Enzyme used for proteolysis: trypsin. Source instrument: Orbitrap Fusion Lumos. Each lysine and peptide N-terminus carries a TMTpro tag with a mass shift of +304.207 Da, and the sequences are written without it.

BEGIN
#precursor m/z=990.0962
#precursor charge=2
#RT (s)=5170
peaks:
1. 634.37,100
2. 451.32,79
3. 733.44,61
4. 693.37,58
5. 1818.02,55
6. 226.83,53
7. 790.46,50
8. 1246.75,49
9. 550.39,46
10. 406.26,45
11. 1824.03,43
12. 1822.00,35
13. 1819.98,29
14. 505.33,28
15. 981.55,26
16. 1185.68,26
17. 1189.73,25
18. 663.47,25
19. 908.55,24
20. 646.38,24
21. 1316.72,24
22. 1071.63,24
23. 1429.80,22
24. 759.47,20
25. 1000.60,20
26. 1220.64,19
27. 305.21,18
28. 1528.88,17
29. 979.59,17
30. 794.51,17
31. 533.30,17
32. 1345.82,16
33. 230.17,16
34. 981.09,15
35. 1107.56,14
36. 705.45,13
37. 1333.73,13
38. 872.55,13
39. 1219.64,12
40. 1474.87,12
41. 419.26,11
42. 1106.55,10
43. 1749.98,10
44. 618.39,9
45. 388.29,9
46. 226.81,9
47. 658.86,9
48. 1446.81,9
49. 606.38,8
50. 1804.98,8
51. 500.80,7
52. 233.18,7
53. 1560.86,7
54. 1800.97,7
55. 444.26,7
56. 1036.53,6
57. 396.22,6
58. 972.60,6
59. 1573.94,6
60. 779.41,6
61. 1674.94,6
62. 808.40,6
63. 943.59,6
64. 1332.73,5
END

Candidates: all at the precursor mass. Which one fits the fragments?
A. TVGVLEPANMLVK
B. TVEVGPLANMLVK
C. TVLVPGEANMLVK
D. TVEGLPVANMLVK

Answer: B
A count of matched b and y ions gives 16 for A, 22 for B, 16 for C and 18 for D.

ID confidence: secure, 99%
Interpreted peaks:
305.21	whole tag
396.22	internal PLAN
406.26	b1
451.32	y1
505.33	b2
550.39	y2
606.38	a3
634.37	b3
663.47	y3
705.45	a4
733.44	b4
790.46	b5
794.51	y4
908.55	y5
972.60	a7
979.59	y6
981.09	precursor-H2O 2+
1000.60	b7
1071.63	b8
1185.68	b9
1189.73	y8
1246.75	y9
1316.72	b10
1345.82	y10
1429.80	b11
1474.87	y11
1528.88	b12
1573.94	y12
Another precursor seems to contribute: NNLILALNDGSFNLR/2 at m/z 989.56, with b2 533.30, b3 646.38, y6 693.37, b4 759.47, y7 808.40, b5 872.55, b6 943.59, y10 1106.55, y11 1219.64, y12 1332.73